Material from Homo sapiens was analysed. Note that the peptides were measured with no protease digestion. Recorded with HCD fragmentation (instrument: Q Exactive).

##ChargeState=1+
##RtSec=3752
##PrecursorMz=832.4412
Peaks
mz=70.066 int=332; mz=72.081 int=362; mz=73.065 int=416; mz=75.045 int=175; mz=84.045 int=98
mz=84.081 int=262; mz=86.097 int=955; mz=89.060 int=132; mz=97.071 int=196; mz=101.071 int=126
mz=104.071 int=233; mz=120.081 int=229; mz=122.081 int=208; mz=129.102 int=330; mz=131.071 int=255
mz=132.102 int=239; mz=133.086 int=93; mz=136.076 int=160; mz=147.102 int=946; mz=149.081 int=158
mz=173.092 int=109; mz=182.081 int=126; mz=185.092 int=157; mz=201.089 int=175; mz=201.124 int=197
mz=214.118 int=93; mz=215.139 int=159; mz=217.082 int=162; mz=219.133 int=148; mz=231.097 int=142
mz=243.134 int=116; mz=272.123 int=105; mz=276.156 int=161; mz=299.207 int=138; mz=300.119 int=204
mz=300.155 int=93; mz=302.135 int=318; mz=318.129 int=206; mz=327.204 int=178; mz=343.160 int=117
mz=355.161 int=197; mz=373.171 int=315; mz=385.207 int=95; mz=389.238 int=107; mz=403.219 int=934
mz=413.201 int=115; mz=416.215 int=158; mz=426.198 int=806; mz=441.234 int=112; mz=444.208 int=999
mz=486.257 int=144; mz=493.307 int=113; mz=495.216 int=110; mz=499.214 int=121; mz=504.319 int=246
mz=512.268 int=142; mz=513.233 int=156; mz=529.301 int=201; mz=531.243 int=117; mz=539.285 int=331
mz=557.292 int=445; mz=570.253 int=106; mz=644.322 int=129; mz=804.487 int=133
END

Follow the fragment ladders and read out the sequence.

The neutral mass is 831.434 Da for the 1+ precursor at m/z 832.4412.

Reading from the C-terminal end, the y series starts at water plus a proton (19.018):
y1 132.102: +113.084 = L/I
y3 276.156: +144.054 = possibly G + S (order not shown)
y4 389.238: +113.082 = L/I
How far from the last y ion to MH+? 443.20 = a stretch of undetermined residues

b series | from N-terminus | start H+ (1.007):
b2 231.097: +230.090 = possibly E + T, or M + V (order not shown)
b3 302.135: +71.038 = A
b4 373.171: +71.036 = A
b5 444.208: +71.037 = A
b6 557.292: +113.084 = L/I
b7 644.322: +87.030 = S
Interval from the last b ion to the full peptide (MH+ less H2O): 170.11 = possibly A + V, or G + L/I (order not shown)

Across the two ladders, b 644.322 to the complement of y 132.102: 57.02 = G

What the steps support is (230.090 Da)AAALSGL; they leave the rest open. Any L could be I.

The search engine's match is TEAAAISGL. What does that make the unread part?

TE accounts for the 230.090 gap (calc. 230.090).
Peptide mass: 831.434 Da (calculated).

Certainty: high
Matched peaks: y(1) at 132.102, y(3) at 276.156, y(4) at 389.238, b(2) at 231.097, b(3) at 302.135, b(4) at 373.171, b(5) at 444.208, b(6) at 557.292, b(7) at 644.322, b(4)-H2O at 355.161, b(5)-H2O at 426.198, b(6)-H2O at 539.285, a(5) at 416.215, a(6) at 529.301, int. AAA at 214.118, int. EAA at 272.123, int. AAAI at 327.204, int. EAAA at 343.160, imm. E-H2O at 84.045, imm. L/I at 86.097